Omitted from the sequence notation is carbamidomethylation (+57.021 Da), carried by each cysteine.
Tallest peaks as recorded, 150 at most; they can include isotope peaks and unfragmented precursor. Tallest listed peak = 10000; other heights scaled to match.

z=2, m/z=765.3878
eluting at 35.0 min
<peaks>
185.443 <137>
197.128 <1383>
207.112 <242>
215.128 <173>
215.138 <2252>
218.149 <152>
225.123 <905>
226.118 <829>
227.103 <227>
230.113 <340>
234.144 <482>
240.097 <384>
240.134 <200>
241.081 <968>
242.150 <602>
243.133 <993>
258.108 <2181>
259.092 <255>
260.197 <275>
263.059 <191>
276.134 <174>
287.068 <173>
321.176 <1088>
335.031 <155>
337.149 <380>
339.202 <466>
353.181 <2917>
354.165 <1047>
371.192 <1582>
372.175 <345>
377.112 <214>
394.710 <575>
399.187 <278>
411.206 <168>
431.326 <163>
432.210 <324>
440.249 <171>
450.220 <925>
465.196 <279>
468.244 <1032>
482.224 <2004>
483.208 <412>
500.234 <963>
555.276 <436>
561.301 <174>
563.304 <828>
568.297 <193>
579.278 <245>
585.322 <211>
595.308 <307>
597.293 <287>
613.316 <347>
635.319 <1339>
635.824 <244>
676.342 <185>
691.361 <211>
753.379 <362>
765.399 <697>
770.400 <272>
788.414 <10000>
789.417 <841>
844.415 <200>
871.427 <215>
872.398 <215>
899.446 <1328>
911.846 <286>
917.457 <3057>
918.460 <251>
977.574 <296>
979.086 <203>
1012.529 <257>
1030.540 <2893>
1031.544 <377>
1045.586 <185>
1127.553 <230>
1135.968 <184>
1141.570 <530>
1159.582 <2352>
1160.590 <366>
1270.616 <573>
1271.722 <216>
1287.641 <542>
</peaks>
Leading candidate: ELQELEPQLESSK
Certainty: 99%
Runners-up: -
Formula: C65H108N16O26 | Precursor mass error: -0.7 ppm | Matched intensity: 83% | Bond coverage: 10 of 12 | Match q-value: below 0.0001 | Source protein: Transmembrane GTPase-like protein (CTHT_0026580, G0S6K9) | Species: Chaetomium thermophilum | Stretches of unproven order: E1-L2, S12-K13
Annotation: y2 234.144; y3 321.176; y4 450.220; y5 563.304; y6 691.361; y7 788.414; y7^2 394.710; y8 917.457; y9 1030.540; y10 1159.582; y11 1287.641; b2 243.133; b3 371.192; b4 500.234; b5 613.316; y4-H2O 432.210; y7-H2O 770.400; y8-H2O 899.446; y9-H2O 1012.529; y10-H2O 1141.570; y11-NH3 1270.616; y11-H2O^2 635.319; b2-H2O 225.123; b3-H2O 353.181; b3-NH3 354.165; b4-H2O 482.224; b4-NH3 483.208; b5-H2O 595.308; a2 215.138; a5 585.322; int PQ 226.118; int EP 227.103; int QE-CO 230.113; int QE-H2O 240.097; int LQ 242.150; int QE 258.108; int PQL 339.202; int ELE 372.175; int LEPQ 468.244; int PQLES 555.276; y11-H2O^2+i 635.824; y7+i 789.417; y8+i 918.460; y9+i 1031.544; y10+i 1160.590

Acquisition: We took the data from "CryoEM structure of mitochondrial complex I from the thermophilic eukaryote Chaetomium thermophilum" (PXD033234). Species sampled: Thermochaetoides thermophila. Enzymatic digestion was performed using trypsin. Instrument used: Orbitrap Fusion Lumos. Fragmentation used: HCD.